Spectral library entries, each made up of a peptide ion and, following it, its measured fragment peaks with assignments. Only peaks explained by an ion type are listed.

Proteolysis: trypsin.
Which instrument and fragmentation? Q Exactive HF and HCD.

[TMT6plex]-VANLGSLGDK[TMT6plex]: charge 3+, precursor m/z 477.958
143.118 19 internal LG-28
145.061 34 internal GS
171.113 28 internal LG
173.129 200 internal SL-28
183.113 41 internal SL-18
201.123 27 internal SL
230.170 722 tag ion
301.244 132 a1
329.239 308 b1
359.249 26 y1-17
372.281 22 a2
376.276 796 y1
400.276 312 b2
473.293 31 y2-18
486.324 83 a3
491.303 189 y2
514.319 999 b3
530.314 27 y3-18
548.325 601 y3
599.408 92 a4
627.403 153 b4
661.408 30 y4
667.398 21 b5-17
684.425 135 b5
743.463 41 a6
753.446 160 b6-18
771.456 63 b6
Confidence: high

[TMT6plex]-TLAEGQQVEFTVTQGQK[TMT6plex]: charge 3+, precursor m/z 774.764
101.071 70 imm Q
102.055 39 imm E
120.081 220 imm F
230.170 999 tag ion
303.223 74 a1
314.146 30 internal GQQ
331.218 134 b1
376.276 577 y1
444.302 184 b2
487.308 70 y2-17
504.335 106 y2
515.340 321 b3
544.329 35 y3-17
561.356 523 y3
616.387 26 a4
644.382 451 b4
671.404 28 y4-18
672.385 44 y4-17
689.415 61 y4
701.403 77 b5
790.462 149 y5
829.462 158 b6
957.521 185 b7
1056.588 54 b8
Confidence: high

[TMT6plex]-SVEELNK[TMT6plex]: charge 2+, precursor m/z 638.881
230.170 999 tag ion
289.208 106 a1
317.202 248 b1
376.276 218 y1
388.276 80 a2
398.260 28 b2-18
416.271 86 b2
473.292 55 y2-17
490.319 102 y2
517.319 15 a3
545.314 150 b3
603.403 110 y3
629.874 14 p-18^2
646.361 48 a4
674.357 140 b4
732.446 44 y4
759.447 25 a5
787.439 51 b5
861.489 33 y5
901.485 47 b6
960.557 30 y6
Confidence: high